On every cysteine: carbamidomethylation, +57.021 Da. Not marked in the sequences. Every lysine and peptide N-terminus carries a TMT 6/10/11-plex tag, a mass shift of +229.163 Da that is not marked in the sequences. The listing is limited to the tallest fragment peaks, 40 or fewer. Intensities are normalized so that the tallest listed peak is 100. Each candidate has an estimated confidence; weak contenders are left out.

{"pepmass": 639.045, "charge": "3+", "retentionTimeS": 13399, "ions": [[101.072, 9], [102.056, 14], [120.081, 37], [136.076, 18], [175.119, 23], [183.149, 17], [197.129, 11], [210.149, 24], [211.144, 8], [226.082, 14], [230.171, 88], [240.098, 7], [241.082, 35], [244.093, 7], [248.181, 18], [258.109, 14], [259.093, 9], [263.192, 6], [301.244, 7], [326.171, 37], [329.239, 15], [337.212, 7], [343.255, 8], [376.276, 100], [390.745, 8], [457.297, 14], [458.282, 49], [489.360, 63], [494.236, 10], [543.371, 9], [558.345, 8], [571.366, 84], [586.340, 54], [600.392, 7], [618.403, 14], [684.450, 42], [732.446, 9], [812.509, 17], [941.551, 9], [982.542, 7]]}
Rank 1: VELLQEELNELK (confident, 99%)
Modified residues: only the fixed ones | Theoretical neutral mass: 1914.1079 Da | Intensity explained: 66% | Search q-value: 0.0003 | Observed mass: 1914.113 Da
Fragment assignments: 376.28 y1; 489.36 y2; 618.40 y3; 732.45 y4; 329.24 b1; 458.28 b2; 571.37 b3; 684.45 b4; 812.51 b5; 941.55 b6; 600.39 y3-H2O; 301.24 a1; 543.37 a3; 226.08 internal-NE-H2O; 240.10 internal-QE-H2O; 241.08 internal-EE-H2O; 244.09 internal-NE; 258.11 internal-QE; 259.09 internal-EE; 101.07 imm. Q; 102.06 imm. E; 230.17 tag ion
Further peaks fit a co-eluting peptide: GGLEPIDALVVEGFDR/3 at m/z 639.35, with 175.12 y1; 457.30 b3; 494.24 y4; 586.34 b4; 982.54 b8

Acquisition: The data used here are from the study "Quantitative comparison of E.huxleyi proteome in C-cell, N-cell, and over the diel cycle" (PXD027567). Sample species: Emiliania huxleyi. Cleavage enzyme: trypsin. Spectra from Q Exactive HF, fragmentation method HCD.